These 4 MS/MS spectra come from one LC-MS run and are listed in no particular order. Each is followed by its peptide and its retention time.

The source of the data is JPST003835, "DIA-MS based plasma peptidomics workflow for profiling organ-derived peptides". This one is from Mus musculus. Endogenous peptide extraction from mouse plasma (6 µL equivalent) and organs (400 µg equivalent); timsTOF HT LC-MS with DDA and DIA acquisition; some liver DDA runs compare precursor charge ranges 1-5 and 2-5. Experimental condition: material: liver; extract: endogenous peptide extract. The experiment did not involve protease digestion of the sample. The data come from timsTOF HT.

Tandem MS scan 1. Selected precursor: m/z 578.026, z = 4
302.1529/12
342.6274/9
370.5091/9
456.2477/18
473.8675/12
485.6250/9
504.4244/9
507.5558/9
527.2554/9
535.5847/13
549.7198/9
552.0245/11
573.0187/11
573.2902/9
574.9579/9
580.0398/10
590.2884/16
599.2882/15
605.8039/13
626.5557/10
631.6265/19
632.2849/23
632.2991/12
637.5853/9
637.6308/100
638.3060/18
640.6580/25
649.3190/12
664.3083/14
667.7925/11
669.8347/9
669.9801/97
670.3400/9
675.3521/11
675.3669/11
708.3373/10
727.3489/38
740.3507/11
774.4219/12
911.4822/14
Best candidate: RTAQAFVHPSDQDEGRDPPW 99%
Identified fragments:
302.1529 → y2
670.3400 → y5
727.3489 → y6
675.3521 → b6
774.4219 → b7
911.4822 → b8
456.2477 → b8++
605.8039 → b11++
669.8347 → b12++
599.2882 → b16+++
637.6308 → b17+++
669.9801 → b18+++
RT (min): 21.0

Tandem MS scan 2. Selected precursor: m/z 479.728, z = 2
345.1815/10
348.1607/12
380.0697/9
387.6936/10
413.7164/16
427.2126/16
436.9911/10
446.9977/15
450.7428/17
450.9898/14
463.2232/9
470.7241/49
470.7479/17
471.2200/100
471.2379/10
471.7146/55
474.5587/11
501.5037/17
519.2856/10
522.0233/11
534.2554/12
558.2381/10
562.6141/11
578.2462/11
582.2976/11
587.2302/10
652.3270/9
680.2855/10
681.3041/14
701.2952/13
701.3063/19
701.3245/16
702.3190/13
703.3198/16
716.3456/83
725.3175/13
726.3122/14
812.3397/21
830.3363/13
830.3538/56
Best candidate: KEEESLHS 95%
Identified fragments:
701.3063 → y6
830.3538 → y7
716.3456 → b6
427.2126 → b7++
812.3397 → y7-H2O
470.7241 → parent-H2O++
471.2200 → parent-NH3++
RT (min): 5.1

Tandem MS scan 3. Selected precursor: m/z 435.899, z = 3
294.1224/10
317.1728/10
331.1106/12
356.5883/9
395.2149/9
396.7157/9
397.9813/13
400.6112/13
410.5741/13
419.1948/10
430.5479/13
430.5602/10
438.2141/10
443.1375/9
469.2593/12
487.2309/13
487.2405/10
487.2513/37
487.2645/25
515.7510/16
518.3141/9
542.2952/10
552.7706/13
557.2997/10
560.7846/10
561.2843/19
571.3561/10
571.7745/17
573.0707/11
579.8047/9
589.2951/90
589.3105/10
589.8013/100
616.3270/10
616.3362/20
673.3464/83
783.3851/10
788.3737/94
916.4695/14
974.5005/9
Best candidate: KGFGKDGFRFF 99%
Identified fragments:
469.2593 → y3
616.3270 → y4
673.3464 → y5
788.3737 → y6
916.4695 → y7
487.2513 → y8++
560.7846 → y9++
589.2951 → y10++
518.3141 → b5
317.1728 → b6++
589.8013 → y10++ isotope
RT (min): 29.2

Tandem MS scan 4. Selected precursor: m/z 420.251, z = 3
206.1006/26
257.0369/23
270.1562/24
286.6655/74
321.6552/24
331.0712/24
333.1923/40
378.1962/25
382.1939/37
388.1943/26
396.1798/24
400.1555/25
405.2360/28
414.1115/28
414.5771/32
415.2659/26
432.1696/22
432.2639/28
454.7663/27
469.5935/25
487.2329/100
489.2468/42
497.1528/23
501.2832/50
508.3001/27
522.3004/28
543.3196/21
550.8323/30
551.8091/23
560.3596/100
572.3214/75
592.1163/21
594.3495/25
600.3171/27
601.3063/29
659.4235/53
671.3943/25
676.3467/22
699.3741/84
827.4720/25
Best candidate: ASRDGIVKVWK 99%
Identified fragments:
333.1923 → y2
432.2639 → y3
560.3596 → y4
659.4235 → y5
415.2659 → y7++
550.8323 → y9++
594.3495 → y10++
487.2329 → b5
600.3171 → b6
699.3741 → b7
827.4720 → b8
543.3196 → y4-NH3
405.2360 → b8-H2O++
454.7663 → b9-H2O++
414.5771 → parent-NH3+++
RT (min): 14.9